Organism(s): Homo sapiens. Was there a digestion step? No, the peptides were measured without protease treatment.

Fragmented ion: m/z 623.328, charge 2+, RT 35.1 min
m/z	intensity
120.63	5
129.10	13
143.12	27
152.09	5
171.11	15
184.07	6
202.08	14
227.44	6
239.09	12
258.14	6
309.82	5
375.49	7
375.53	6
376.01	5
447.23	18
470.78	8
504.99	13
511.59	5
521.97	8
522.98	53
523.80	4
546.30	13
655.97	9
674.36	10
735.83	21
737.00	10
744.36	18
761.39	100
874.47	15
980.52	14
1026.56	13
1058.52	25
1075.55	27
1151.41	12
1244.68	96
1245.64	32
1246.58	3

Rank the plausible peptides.
GISNLSQVRASN
Confidence: almost certain, 99%
Not ruled out: n/a

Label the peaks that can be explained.
447.23 y4, 546.30 y5, 674.36 y6, 761.39 y7, 874.47 y8, 1075.55 y10, 171.11 b2, 258.14 b3, 1026.56 b10, 202.08 y2-18, 744.36 y7-17, 1058.52 y10-17, 143.12 a2